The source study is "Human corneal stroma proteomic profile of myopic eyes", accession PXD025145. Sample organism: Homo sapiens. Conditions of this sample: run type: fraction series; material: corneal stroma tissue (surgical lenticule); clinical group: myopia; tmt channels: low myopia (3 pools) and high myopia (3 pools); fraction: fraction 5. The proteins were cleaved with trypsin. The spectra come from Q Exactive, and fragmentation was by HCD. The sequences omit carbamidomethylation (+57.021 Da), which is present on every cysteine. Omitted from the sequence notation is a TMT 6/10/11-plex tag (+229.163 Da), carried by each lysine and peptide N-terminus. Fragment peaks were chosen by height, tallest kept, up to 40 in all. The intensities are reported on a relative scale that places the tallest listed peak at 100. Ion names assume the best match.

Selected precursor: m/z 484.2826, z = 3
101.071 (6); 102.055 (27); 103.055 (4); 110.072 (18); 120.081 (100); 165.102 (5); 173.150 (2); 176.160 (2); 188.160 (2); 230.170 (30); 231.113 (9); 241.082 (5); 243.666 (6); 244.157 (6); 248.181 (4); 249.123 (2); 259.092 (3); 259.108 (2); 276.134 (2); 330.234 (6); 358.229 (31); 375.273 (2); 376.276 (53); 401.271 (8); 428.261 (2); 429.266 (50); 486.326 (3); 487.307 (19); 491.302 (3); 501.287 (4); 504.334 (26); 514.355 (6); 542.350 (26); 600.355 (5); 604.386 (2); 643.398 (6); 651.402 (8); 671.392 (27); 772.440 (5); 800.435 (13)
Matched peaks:
376.28	y1 +K
504.33	y2 +Q
651.40	y3 +F
358.23	b1 +Q
429.27	b2 +A
542.35	b3 +L
671.39	b4 +E
800.44	b5 +E
486.33	y2-H2O
487.31	y2-NH3
244.16	y2-NH3++
330.23	a1
401.27	a2
514.36	a3
643.40	a4
772.44	a5
241.08	internal EE-H2O
259.09	internal EE
276.13	internal FQ
101.07	imm Q
102.06	imm E
120.08	imm F
230.17	intact tag
Sequence: QALEEFQK [0.99]
Molecular formula: C60[13C]8H109N13[15N]2O19; Cleavages seen: 7 of 7; Protein match: Complement component C8 beta chain (C8B, P07358); Species: Homo sapiens; Neutral mass: 1449.826 Da; Order not shown by the fragments: none